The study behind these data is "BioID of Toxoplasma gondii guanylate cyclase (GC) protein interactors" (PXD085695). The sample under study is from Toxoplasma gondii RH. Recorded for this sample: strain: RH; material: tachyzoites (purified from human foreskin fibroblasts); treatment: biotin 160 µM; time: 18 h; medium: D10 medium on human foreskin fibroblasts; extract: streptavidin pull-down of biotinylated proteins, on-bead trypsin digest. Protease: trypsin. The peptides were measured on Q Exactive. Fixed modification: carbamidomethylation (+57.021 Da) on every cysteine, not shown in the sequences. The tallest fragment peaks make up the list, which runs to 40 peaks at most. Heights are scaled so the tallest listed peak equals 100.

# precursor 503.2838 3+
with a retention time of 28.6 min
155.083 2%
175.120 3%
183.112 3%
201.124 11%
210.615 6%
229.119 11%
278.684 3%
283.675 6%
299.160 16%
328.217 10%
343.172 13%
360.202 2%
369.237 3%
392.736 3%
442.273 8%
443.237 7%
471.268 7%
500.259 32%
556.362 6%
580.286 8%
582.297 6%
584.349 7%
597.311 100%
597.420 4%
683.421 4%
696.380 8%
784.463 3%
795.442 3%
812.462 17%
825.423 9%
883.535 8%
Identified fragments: 597.311 -> y6, 500.259 -> y5, 812.462 -> b7, 299.160 -> y6²⁺, 343.172 -> b3, 201.124 -> VE-CO internal, 229.119 -> VE internal, 825.423 -> y8, 696.380 -> y7, 580.286 -> y6-NH3, 443.237 -> y4, 471.268 -> b4, 584.349 -> b5, 283.675 -> b5-H2O²⁺, 556.362 -> a5, 683.421 -> b6, 784.463 -> a7, 175.120 -> y1, 795.442 -> b7-NH3, 155.083 -> PG internal
Peptide candidates:
1. RADKIVEVPGGPNR [near certain]
Mods: none
Theoretical neutral mass: 1506.8267 Da
Explained intensity: 83%
Backbone bonds with an ion: 9 of 13
Observed mass: 1506.830 Da